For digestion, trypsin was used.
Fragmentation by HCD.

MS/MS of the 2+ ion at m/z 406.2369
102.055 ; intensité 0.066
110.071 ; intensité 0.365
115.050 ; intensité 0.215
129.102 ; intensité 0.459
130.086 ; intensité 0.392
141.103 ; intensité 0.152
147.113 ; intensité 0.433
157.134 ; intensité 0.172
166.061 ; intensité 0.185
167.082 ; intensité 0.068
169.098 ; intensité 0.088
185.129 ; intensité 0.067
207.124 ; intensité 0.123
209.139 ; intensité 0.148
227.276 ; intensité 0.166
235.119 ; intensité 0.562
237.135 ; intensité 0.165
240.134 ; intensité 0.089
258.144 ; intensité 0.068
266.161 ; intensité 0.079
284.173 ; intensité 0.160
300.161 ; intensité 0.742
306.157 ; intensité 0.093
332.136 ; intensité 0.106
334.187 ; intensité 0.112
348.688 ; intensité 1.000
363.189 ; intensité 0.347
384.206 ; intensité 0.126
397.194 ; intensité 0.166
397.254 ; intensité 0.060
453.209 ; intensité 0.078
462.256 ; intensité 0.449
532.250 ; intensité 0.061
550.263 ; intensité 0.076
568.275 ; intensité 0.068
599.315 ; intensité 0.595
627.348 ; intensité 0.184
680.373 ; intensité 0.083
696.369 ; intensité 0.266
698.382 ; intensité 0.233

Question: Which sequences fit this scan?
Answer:
  IATELHK	0.99

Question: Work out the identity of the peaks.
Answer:
y1+	147.113
y2+	284.173
y3+	397.254
y5+	627.348
y6+	698.382
b2+	185.129
y1-H2O+	129.102
y1-NH3+	130.086
y2-H2O+	266.161
y6-H2O+	680.373
a2+	157.134
immonium E	102.055
immonium H	110.071

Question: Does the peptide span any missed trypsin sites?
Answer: Missed cleavages: none.

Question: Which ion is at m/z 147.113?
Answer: Peak at m/z 147.113, assigned y1+: the last residue (K), charge 1+.